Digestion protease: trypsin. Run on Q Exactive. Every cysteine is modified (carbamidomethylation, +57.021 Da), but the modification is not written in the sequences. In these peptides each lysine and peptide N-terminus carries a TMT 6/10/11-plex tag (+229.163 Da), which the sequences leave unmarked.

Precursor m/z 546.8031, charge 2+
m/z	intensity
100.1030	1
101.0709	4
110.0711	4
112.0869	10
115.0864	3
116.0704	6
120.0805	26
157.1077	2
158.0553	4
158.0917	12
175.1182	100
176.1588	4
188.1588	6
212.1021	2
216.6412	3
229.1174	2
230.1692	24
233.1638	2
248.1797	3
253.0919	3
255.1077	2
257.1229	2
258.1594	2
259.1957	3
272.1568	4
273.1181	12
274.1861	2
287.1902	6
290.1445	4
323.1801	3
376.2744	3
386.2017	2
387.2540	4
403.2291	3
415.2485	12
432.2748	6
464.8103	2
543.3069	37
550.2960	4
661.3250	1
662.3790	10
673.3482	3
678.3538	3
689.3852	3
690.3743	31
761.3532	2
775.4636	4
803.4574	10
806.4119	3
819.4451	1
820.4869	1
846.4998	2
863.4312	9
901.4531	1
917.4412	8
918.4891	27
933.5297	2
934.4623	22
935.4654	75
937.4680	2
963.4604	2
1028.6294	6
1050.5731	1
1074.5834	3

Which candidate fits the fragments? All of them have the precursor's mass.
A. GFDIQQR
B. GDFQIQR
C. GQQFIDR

Answer: C, GQQFIDR. Matching the b and y ions to the spectrum gives 5 for A, 4 for B and 12 for C.

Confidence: 0.99
Assignments: 101.0709 = imm(Q) | 112.0869 = imm(R-NH3) | 120.0805 = imm(F) | 157.1077 = y1-H2O | 158.0917 = y1-NH3 | 175.1182 = y1 | 229.1174 = ID internal | 230.1692 = whole tag | 257.1229 = QQ internal | 259.1957 = a1 | 273.1181 = y2-NH3 | 287.1902 = b1 | 290.1445 = y2 | 386.2017 = y3-NH3 | 387.2540 = a2 | 403.2291 = y3 | 415.2485 = b2 | 543.3069 = b3 | 550.2960 = y4 | 661.3250 = y5-NH3 | 662.3790 = a4 | 673.3482 = b4-NH3 | 678.3538 = y5 | 690.3743 = b4 | 775.4636 = a5 | 803.4574 = b5 | 806.4119 = y6 | 901.4531 = b6-NH3 | 918.4891 = b6